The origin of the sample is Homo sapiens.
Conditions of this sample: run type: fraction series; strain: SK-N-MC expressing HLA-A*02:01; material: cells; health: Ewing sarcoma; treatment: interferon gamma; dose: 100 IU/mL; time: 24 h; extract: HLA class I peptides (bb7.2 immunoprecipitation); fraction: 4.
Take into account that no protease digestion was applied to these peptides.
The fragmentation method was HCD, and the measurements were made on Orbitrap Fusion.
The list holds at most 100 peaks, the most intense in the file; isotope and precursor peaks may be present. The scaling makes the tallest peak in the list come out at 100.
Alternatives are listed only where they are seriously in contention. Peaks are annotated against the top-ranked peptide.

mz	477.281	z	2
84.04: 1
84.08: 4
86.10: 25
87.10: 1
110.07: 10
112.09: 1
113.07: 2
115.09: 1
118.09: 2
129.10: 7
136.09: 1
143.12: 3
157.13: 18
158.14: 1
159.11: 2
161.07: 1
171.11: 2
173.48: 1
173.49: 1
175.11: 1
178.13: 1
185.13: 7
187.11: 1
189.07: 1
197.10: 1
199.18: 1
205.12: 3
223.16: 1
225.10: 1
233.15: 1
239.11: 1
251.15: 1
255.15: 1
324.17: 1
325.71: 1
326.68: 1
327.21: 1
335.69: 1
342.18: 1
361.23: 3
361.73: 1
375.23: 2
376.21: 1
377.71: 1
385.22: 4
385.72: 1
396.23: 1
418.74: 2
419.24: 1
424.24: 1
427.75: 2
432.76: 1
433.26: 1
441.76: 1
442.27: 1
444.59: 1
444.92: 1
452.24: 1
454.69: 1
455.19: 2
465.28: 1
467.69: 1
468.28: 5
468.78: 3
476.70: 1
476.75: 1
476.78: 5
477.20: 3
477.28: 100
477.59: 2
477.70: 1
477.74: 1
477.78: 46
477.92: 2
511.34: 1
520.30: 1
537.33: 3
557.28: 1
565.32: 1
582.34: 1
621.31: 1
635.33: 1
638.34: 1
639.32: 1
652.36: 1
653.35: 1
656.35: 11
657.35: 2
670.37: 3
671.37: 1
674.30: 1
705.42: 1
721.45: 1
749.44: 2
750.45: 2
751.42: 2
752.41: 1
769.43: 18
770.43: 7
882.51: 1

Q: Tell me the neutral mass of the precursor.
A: 952.547 Da. Working: subtract the proton mass 1.00728 from the m/z, then multiply by 2.

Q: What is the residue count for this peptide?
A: 9 residues in total.

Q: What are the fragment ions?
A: y1 +V 118.09; y2 +S 205.12; y3 +H 342.18; y6 +GRT 656.35; y7 +L 769.43; y7++ 385.22; y8 +L 882.51; y8++ 441.76; b2 +AL 185.13; b5 +LGR 511.34; b7 +TH 749.44; b7++ 375.23; b8++ +S 418.74; y2-H2O 187.11; y3-H2O 324.17; y6-H2O 638.34; y6-NH3 639.32; y7-H2O 751.42; y7-NH3 752.41; y7-H2O++ 376.21; y8-H2O++ 432.76; a2 157.13; a7 721.45; parent-H2O++ 468.28; parent++ 477.28; LG-CO internal 143.12; LG internal 171.11; HS-CO internal 197.10; HS internal 225.10; TH internal 239.11; LGR internal 327.21; GRTH internal 452.24; imm L/I 86.10; imm H 110.07; imm R-NH3 112.09; imm L/I 13C 87.10; a2 13C 158.14; y7++ 13C 385.72; b8++ 13C 419.24; y8-H2O++ 13C 433.26; y8++ 13C 442.27; parent-H2O++ 13C 468.78; y6 13C 657.35; b7 13C 750.45; y7 13C 770.43

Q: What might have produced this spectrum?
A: ALLGRTHSV
Reliability: 99%

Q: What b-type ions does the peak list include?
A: b2, b5, b7 and b8.